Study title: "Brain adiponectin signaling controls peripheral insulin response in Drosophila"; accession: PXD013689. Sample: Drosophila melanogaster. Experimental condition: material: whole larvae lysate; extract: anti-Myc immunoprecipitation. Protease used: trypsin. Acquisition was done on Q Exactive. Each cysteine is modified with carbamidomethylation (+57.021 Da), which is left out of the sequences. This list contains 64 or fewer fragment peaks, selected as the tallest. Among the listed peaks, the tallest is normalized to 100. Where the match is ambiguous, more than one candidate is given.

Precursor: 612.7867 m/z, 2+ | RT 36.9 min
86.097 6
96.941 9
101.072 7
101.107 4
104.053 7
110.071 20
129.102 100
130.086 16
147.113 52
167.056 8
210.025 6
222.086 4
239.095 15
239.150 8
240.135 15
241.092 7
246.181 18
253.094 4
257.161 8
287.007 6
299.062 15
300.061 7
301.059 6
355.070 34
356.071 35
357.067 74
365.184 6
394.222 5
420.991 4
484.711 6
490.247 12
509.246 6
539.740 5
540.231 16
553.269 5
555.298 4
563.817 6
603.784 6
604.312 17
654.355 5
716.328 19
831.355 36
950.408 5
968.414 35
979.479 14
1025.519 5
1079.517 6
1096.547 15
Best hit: KQHN(deam)YTSSMK, very strong
Modifications: deamidation on N4
Elemental formula: C51H81N15O18S
Theoretical neutral mass: 1223.5605 Da
Bonds covered: 6 of 9
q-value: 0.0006
Protein: Protein smoothened (smo, P91682)
Position in protein: 773-782
Order taken from the database: K1-Q2, T6-S7, S8-M9
Peak assignments: [(147.113, "y1 +K"), (365.184, "y3 +SM"), (553.269, "y5 +TS"), (716.328, "y6 +Y"), (831.355, "y7 +N(deam)"), (968.414, "y8 +H"), (484.711, "y8^2+"), (257.161, "b2 +KQ"), (394.222, "b3 +H"), (509.246, "b4 +N(deam)"), (539.740, "b9^2+"), (129.102, "y1-H2O"), (130.086, "y1-NH3"), (950.408, "y8-H2O"), (540.231, "y9-NH3^2+"), (239.150, "b2-H2O"), (240.135, "b2-NH3"), (101.107, "a1"), (603.784, "parent-H2O^2+"), (101.072, "imm. Q"), (104.053, "imm. M"), (110.071, "imm. H")]